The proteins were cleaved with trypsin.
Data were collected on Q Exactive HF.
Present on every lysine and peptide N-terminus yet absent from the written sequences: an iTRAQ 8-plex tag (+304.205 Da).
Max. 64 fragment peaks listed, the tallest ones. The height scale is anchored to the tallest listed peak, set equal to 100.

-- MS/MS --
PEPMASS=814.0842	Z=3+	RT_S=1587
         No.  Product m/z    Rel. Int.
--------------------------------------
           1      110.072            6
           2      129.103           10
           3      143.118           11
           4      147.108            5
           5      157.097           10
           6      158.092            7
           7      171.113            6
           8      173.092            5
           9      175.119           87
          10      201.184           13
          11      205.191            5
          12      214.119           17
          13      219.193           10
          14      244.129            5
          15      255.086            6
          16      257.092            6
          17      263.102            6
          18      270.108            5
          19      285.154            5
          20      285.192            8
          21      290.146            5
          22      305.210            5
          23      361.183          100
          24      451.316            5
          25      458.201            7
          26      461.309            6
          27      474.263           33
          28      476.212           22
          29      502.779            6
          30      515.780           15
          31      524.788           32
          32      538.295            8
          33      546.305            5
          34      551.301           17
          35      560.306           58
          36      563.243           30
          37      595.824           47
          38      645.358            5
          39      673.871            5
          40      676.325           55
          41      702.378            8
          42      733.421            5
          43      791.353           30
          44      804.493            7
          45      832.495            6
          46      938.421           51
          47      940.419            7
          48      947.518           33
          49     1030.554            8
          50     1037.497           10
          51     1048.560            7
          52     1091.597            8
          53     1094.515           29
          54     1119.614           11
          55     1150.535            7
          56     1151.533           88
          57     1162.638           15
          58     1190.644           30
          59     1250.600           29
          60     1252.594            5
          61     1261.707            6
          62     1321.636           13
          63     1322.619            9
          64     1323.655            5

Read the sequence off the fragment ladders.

Neutral mass 2439.231 Da (precursor m/z 814.0842, 3+).

y ladder, read from the C-terminal end, beginning with water plus a proton (19.018):
y1 175.119: +156.101 = R
y2 290.146: +115.027 = D
y3 361.183: +71.037 = A
y4 476.212: +115.029 = maybe D
y5 563.243: +87.031 = S
y6 676.325: +113.082 = L/I
y7 791.353: +115.028 = D
y8 938.421: +147.068 = F
y9 1037.497: +99.076 = V
y10 1094.515: +57.018 = G
y11 1151.533: +57.018 = G
y12 1250.600: +99.067 = V
y13 1321.636: +71.036 = A
From the last y ion up to MH+: 1118.60 = an open gap

b series, read from the N-terminus, beginning at a proton (1.007):
b1 461.309: +460.302 = R with the terminal +304.21
b(n) 733.421: +272.112 = an open gap
b(n) 832.495: +99.074 = V
b(n) 947.518: +115.023 = D
b(n) 1048.560: +101.042 = T
b(n) 1119.614: +71.054 = A
b(n) 1190.644: +71.030 = A

Combined: R[gap 272.112]VDTAAVGGVFDLS[gap 115.029]ADR. These steps give only the mass of each gap. Read L as L or I.

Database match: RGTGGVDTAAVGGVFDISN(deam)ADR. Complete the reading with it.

Gap 272.112 -> GTGG (272.112)
Gap 115.029 -> N(deam) (115.027)
Its calculated mass is 2439.230 Da, and the precursor gives 2439.231.

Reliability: confident, 99%
Peaks accounted for:
- int. GV-28, 129.10
- int. AV-28, 143.12
- int. GV, 157.10
- y1-17, 158.09
- int. AV, 171.11
- int. TA, 173.09
- y1, 175.12
- int. GGV, 214.12
- int. TAA, 244.13
- int. FD, 263.10
- int. AVGG, 285.15
- y2, 290.15
- cleaved tag, 305.21
- y3, 361.18
- y4-18, 458.20
- b1, 461.31
- b7^2, 474.26
- y4, 476.21
- b8-18^2, 515.78
- b8^2, 524.79
- b9-18^2, 551.30
- b9^2, 560.31
- y5, 563.24
- b10^2, 595.82
- b11^2, 645.36
- b12^2, 673.87
- y6, 676.33
- b13^2, 702.38
- b5, 733.42
- y7, 791.35
- b6, 832.50
- y8, 938.42
- b7, 947.52
- b8-18, 1030.55
- y9, 1037.50
- b8, 1048.56
- y10, 1094.52
- b9, 1119.61
- y11, 1151.53
- b10, 1190.64
- y12, 1250.60
- y13, 1321.64